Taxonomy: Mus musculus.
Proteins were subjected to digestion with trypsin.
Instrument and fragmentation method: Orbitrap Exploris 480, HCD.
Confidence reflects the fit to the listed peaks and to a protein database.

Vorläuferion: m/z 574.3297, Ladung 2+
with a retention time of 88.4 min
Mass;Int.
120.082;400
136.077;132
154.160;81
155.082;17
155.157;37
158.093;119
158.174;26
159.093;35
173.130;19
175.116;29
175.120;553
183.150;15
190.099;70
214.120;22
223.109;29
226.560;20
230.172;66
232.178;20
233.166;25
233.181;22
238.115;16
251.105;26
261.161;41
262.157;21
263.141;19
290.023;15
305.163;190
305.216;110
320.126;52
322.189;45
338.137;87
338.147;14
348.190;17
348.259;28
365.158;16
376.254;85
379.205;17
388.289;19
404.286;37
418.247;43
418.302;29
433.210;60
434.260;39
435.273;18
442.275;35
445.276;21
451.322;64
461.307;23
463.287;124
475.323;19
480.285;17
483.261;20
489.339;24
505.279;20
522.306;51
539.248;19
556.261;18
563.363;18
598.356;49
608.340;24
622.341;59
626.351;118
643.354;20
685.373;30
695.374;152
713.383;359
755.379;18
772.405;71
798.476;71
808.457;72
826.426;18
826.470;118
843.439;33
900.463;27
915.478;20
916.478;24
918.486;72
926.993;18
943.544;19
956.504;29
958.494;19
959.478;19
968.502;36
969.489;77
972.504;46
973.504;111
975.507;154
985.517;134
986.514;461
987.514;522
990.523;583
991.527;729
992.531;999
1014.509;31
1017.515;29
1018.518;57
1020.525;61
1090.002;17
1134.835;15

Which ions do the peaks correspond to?
y1 = 175.120 | y2 = 322.189 | y3 = 435.273 | y4 = 522.306 | y5 = 685.373 | y6 = 772.405 | b1 = 376.254 | b2 = 463.287 | b3 = 626.351 | b4 = 713.383 | b5 = 826.470 | y1-NH3 = 158.093 | y2-NH3 = 305.163 | y3-NH3 = 418.247 | y4-NH3 = 505.279 | y6-NH3 = 755.379 | b2-H2O = 445.276 | b3-H2O = 608.340 | b4-H2O = 695.374 | b5-H2O = 808.457 | a1 = 348.259 | a3 = 598.356 | a5 = 798.476 | int. SYS-H2O = 320.126 | int. SYS = 338.137 | imm(F) = 120.082 | imm(Y) = 136.077 | cleaved tag = 305.216

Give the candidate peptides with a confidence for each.
#1 (+304.21)-ASYSLFR, probability 99%

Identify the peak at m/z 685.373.
The peak at m/z 685.373 comes from y5, that is, the last 5 residues (YSLFR), charge 1+.

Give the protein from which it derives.
Very-long-chain 3-oxoacyl-CoA reductase (Hsd17b12, O70503), residues 26 to 32; it is shared, with other genes numbering 1.